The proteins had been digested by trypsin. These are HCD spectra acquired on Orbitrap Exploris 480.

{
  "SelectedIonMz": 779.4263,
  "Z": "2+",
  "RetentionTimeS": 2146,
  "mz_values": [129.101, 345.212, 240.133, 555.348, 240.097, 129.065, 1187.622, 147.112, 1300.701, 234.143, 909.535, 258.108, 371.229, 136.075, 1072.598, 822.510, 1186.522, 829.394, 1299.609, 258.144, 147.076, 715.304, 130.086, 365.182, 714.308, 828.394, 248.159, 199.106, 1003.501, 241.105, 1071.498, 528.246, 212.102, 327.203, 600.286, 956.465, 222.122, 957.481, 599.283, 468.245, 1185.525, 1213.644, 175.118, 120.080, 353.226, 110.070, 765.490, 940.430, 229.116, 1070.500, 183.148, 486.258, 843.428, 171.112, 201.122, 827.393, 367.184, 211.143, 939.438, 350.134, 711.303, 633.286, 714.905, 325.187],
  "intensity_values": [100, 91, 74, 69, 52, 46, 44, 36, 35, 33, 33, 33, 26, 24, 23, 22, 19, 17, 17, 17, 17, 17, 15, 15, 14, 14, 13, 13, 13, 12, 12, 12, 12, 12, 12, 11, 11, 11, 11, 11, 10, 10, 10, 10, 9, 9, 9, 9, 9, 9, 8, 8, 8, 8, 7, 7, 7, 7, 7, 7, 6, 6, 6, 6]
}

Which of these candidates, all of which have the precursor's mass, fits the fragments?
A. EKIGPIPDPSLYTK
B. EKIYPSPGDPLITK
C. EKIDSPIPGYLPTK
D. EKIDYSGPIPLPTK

D.

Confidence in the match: 99%
Interpreted peaks:
y1-H2O	129.101
y1-NH3	130.086
immonium Y	136.075
y1	147.112
int. PT-CO	171.112
int. PI-CO	183.148
int. PT	199.106
int. ID-CO	201.122
int. PI	211.143
int. ID	229.116
b2-H2O	240.133
y2	248.159
b2	258.144
y3-H2O	327.203
y3	345.212
b3	371.229
b4-H2O	468.245
b4	486.258
y5	555.348
y13²⁺	714.905
y7	765.490
y8	822.510
y9	909.535
b9	1003.501
y10	1072.598
y11	1187.622
b11	1213.644
y12	1300.701
Likely interfering peptide: EQLDNQLDAYMSK, 2+, precursor 777.86. Ions: y2 234.143, b2 258.108, y3 365.182, y4 528.246, y5 599.283, y6 714.308, y7 827.393